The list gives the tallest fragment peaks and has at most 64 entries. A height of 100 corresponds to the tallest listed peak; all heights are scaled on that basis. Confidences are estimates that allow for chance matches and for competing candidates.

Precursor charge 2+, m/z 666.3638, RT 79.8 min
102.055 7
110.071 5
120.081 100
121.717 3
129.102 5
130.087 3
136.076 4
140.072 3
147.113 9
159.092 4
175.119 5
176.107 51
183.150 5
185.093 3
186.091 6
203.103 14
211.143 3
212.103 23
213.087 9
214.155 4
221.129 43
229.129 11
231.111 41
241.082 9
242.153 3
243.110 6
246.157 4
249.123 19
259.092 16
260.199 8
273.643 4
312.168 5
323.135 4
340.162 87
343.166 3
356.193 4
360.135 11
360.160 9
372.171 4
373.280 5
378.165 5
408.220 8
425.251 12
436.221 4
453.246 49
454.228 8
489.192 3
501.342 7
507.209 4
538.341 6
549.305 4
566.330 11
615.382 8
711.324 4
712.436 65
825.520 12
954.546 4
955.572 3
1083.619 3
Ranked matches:
1. FTEELPNQILK [0.99]
PTMs: none | Formula: C61H98N14O19 | Calculated monoisotopic mass: 1330.7133 Da | Precursor error: -0.2 ppm | Share of listed intensity explained: 73% | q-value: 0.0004 | Precursor neutral mass: 1330.713 Da | Order taken from the database: F1-T2
Annotated peaks:
- Imm-E, 102.06
- Imm-F, 120.08
- y1-H2O, 129.10
- y1-NH3, 130.09
- y1, 147.11
- int LP-CO, 183.15
- int LP, 211.14
- int PN, 212.10
- a2, 221.13
- b2-H2O, 231.11
- int EE-H2O, 241.08
- int NQ, 243.11
- b2, 249.12
- int EE, 259.09
- y2, 260.20
- int PNQ, 340.16
- int NQI, 356.19
- b3-H2O, 360.16
- y3, 373.28
- b3, 378.17
- int LPNQ, 453.25
- int ELPN, 454.23
- y4, 501.34
- b4, 507.21
- int PNQIL, 566.33
- y5, 615.38
- y6, 712.44
- y7, 825.52

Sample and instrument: Source species: Haloferax volcanii. Sample conditions: material: cytoplasmic extract, nickel affinity eluate; extract: His6-tag co-affinity isolation, tryptic digest. The digesting enzyme was trypsin. Fragmentation: HCD; instrument: LTQ Orbitrap Velos.